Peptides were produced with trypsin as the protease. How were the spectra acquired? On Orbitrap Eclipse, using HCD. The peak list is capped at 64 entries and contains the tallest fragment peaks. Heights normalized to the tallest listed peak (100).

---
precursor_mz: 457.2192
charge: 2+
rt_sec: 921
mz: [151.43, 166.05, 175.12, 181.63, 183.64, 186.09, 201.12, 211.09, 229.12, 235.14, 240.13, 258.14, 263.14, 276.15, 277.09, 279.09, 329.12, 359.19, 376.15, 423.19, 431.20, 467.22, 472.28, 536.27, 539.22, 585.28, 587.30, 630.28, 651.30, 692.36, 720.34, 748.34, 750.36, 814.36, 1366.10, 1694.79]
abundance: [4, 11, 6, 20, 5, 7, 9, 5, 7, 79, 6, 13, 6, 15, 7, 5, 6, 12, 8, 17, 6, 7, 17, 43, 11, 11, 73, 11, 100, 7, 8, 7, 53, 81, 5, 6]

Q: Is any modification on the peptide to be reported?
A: Yes. Modification list: oxidation on M5.

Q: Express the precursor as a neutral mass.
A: 912.424 Da, from (m/z − 1.00728) × 2.

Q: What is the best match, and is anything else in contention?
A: VYDLM(+15.99)EK [99%]

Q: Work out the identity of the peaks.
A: {"276.15": "y2", "423.19": "y3", "536.27": "y4", "651.30": "y5", "814.36": "y6", "263.14": "b2", "258.14": "y2-H2O", "359.19": "y3-CH4SO", "472.28": "y4-CH4SO", "587.30": "y5-CH4SO", "750.36": "y6-CH4SO", "235.14": "a2", "201.12": "int. DL-CO", "229.12": "int. DL", "277.09": "int. M(+15.99)E", "376.15": "int. DLM(+15.99)", "539.22": "int. YDLM(+15.99)"}

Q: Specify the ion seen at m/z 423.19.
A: The ion observed at m/z 423.19 is y3. It represents the last 3 residues (MEK), charge 1+.

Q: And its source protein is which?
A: Alcohol dehydrogenase 3, mitochondrial (ADH3, P07246), residues 356 to 362.

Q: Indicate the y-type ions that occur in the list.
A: y2, y3, y4, y5 and y6.